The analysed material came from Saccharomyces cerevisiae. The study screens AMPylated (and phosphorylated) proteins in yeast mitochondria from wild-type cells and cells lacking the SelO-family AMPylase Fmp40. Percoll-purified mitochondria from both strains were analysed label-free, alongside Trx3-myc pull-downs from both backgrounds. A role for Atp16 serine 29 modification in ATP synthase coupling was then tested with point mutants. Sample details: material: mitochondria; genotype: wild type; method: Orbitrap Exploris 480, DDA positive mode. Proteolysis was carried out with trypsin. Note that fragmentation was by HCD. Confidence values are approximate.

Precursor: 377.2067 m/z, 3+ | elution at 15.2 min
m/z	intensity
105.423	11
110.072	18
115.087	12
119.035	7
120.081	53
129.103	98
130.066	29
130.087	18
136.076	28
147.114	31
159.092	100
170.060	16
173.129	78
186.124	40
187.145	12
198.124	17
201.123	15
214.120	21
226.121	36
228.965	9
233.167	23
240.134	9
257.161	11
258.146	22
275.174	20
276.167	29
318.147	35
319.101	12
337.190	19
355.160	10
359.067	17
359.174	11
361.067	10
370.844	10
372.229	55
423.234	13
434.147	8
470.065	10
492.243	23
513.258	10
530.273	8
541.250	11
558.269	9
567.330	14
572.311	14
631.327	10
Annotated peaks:
129.10,y1-H2O
130.09,y1-NH3
147.11,y1
159.09,imm(W)
173.13,a2
201.12,b2
257.16,y2-H2O
258.15,y2-NH3
275.17,y2
372.23,y3
492.24,b8²⁺
558.27,int. KENW
572.31,b5
Peptide candidates:
1. SLKENWPQK (almost certain, 98%)
Mods: none
Chemical formula: C51H80N14O15
Share of listed intensity explained: 46%
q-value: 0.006
Protein match: Homocitrate dehydratase, mitochondrial (ACO2, P39533)
Location: 368-376